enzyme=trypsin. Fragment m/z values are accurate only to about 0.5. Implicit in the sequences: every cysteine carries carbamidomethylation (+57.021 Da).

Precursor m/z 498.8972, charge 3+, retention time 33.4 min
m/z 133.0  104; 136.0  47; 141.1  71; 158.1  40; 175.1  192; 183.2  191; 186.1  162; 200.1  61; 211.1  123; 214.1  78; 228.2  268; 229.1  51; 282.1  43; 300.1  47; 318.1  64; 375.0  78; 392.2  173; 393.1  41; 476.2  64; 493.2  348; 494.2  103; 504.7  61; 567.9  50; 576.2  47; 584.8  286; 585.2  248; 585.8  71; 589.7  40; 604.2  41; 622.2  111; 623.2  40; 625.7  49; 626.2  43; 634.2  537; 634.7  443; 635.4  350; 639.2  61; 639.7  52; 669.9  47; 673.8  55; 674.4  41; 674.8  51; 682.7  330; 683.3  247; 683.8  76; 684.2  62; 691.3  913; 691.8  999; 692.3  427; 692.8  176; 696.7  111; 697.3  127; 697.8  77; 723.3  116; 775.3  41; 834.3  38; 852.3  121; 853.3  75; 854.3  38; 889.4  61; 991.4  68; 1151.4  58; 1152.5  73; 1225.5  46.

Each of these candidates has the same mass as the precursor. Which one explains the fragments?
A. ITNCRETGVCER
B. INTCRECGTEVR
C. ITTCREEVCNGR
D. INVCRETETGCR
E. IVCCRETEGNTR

The peptide is INVCRETETGCR (D). b and y ions that find a matching peak: 3 for A, 6 for B, 3 for C, 11 for D and 3 for E.

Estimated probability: 99%
Interpreted peaks: y1-NH3 158.1; y1 175.1; a2 200.1; b2-NH3 211.1; b2 228.2; y2-NH3 318.1; y3 392.2; y3 iso1 393.1; y4-NH3 476.2; y4 493.2; y4 iso1 494.2; y8²⁺ 504.7; y9²⁺ 584.8; y5-H2O 604.2; y5 622.2; y5 iso1 623.2; y10²⁺ 634.2; y11²⁺ 691.8; y6 723.3; y7 852.3; y7 iso1 853.3; y8-NH3 991.4; y9-NH3 1151.4